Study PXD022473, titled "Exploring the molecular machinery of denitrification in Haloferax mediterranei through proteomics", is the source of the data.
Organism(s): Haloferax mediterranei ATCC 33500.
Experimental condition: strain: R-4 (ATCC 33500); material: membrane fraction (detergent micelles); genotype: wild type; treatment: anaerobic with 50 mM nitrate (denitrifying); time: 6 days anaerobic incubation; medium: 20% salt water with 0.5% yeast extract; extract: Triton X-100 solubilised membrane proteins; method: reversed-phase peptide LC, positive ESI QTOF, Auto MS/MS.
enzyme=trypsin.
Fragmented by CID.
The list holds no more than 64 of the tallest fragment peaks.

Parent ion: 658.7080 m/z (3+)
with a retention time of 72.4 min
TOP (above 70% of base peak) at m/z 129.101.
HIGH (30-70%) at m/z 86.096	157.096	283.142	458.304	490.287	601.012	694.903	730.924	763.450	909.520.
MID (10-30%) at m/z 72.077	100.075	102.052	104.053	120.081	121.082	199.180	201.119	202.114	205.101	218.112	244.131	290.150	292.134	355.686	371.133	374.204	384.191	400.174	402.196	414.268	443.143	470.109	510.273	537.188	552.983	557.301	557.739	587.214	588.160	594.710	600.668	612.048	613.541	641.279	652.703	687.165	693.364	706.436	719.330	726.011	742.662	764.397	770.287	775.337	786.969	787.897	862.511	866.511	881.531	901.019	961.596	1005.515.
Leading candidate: GVSGTIAAEQVVVGHPALLR (prob. 90%)
Mods: none
Molecular formula: C87H148N26O26
Calculated mass: 1973.1058 Da
Matched intensity: 38%
Neutral mass: 1973.102 Da
Peak assignments:
86.10	imm(L/I)
129.10	a2
157.10	b2
244.13	b3
283.14	b4-H2O
374.20	a5
384.19	b5-H2O
402.20	b5
652.70	prec-H2O^3
694.90	y13^2
706.44	y6
763.45	y7
786.97	y15^2
862.51	y8
901.02	y18-NH3^2
909.52	y18^2
961.60	y9